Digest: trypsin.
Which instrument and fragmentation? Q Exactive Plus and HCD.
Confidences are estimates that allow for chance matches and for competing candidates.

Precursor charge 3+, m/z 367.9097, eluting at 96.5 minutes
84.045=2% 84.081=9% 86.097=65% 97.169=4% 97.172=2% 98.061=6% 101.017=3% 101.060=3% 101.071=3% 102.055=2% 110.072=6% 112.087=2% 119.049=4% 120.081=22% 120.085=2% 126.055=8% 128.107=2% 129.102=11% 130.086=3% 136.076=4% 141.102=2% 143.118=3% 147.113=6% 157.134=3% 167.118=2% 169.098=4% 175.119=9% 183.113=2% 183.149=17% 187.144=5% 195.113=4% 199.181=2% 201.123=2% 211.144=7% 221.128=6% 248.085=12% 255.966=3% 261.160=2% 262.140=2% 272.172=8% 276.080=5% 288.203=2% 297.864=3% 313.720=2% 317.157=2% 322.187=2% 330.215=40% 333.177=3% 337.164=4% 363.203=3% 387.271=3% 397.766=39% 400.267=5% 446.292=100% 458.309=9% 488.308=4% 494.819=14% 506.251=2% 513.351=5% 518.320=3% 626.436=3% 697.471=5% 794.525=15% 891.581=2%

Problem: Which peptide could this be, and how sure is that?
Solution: {"LPPPALLKPR": "confident"}

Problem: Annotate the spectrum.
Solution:
446.292: y8 2+
86.097: immonium L/I
330.215: y9 3+
397.766: y7 2+
183.149: a2
794.525: y7
494.819: y9 2+
84.081: immonium K-NH3
175.119: y1
272.172: y2
211.144: b2
400.267: y3
513.351: y4
697.471: y6
169.098: internal PA
195.113: internal PP
626.436: y5
363.203: internal PPPA
297.864: y8 3+
141.102: internal PA-CO
313.720: y5 2+
891.581: y8
167.118: internal PP-CO
112.087: immonium R-NH3